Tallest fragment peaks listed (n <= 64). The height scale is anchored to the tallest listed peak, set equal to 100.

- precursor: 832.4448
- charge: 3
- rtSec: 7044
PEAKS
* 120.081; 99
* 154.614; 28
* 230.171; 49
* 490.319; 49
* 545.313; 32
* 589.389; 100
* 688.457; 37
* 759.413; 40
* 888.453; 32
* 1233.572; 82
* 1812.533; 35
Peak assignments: y2 490.32, y3 589.39, y4 688.46, b3 545.31, b5 759.41, b6 888.45, b9 1233.57, imm F 120.08, whole tag 230.17
Match: (+229.16)-DLSVDESEEFLSNLVVNK(+229.16), fairly confident, 90%
Chemical formula: C104[13C]8H181N23[15N]2O38; Precursor mass error: -3.3 ppm; Explained intensity: 89%; Bonds covered: 7 of 17; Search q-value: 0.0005; From protein: 26S proteasome non-ATPase regulatory subunit 12 (psmd12, Q8AW07); Position in protein: 383-400; Precursor neutral mass: 2494.313 Da; Order not shown by the fragments: D1-S3, V4-D5, S7-E9, F10-L14, N17-K18

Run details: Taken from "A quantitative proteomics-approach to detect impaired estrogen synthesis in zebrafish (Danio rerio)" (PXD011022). Species: Danio rerio. Conditions of this sample: material: testis; time: 21 days exposure. The peptides result from digestion with trypsin. What were the spectra measured on? Q Exactive.